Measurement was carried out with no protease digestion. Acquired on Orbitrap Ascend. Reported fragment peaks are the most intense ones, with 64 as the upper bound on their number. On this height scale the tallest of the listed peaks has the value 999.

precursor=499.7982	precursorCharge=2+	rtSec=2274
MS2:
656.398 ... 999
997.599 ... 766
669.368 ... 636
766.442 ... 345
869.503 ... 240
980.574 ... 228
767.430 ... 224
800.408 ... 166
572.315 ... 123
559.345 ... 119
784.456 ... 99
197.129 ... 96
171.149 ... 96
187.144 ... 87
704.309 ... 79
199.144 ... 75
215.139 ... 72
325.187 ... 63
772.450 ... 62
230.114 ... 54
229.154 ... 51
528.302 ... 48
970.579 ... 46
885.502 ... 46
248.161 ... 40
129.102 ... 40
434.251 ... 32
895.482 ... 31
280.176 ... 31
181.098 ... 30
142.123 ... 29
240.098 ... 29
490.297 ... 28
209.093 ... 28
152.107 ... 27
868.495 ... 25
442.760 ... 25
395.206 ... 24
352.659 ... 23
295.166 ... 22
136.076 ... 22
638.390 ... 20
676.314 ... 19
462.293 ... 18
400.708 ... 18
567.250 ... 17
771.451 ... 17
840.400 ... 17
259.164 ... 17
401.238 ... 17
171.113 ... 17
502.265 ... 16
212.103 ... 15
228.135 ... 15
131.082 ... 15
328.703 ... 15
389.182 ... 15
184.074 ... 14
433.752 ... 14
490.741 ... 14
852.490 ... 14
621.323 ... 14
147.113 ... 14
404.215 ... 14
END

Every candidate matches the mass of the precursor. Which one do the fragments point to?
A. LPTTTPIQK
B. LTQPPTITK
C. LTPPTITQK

B; LTQPPTITK.

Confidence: 99%
Explained peaks: 656.398 y6; 766.442 y7-H2O; 767.430 y7-NH3; 559.345 y5; 784.456 y7; 197.129 b2-H2O; 187.144 a2; 215.139 b2; 325.187 b3-H2O; 230.114 int TQ; 885.502 y8; 248.161 y2; 129.102 y1-H2O; 434.251 y8-H2O++; 280.176 y5++; 638.390 y6-H2O; 462.293 y4; 212.103 int TQ-H2O; 328.703 y6++; 852.490 b8; 621.323 b6-NH3; 147.113 y1